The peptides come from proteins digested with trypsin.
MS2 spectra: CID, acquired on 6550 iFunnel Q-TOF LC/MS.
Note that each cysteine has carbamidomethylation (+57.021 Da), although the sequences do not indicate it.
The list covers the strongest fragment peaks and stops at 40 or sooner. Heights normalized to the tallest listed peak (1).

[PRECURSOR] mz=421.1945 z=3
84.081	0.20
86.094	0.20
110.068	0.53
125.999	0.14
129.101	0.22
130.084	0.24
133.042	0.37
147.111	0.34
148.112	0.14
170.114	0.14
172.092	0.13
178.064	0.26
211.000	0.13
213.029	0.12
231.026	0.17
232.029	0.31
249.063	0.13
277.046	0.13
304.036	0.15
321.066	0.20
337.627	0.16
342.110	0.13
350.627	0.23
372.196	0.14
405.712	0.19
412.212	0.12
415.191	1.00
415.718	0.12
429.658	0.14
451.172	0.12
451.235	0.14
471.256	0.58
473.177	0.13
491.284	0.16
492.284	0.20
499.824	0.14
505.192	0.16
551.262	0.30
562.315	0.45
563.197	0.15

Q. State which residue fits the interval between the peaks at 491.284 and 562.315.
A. The spacing of 71.031 matches alanine (A), whose residue mass is 71.037.

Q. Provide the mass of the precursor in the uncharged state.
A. It is 1260.562 Da, since (m/z − 1.00728) × 3 gives that value.

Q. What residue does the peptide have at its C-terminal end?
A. Lysine, K.

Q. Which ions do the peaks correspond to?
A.
84.081	imm K-NH3
86.094	imm L/I
110.068	imm H
129.101	y1-H2O
130.084	y1-NH3
133.042	a1
147.111	y1
321.066	b2
350.627	b5 2+
405.712	y8-H2O 2+
415.191	precursor-H2O 3+
429.658	b7 2+
471.256	y9 2+
473.177	b8 2+
491.284	y5
551.262	y10 2+
562.315	y6
563.197	b4

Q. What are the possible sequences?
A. CCLEHASSVAK
Certainty: confident, 99%

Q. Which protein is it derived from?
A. RuBisCO large subunit-binding protein subunit beta (L484_002945, W9QWD3, Morus notabilis), residues 562 to 572; it is shared, with other genes numbering 1.

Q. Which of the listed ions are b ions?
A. b2, b4, b5, b7 and b8.

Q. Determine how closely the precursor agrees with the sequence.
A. m/z (calc) = 421.1936; error = +2.0 ppm.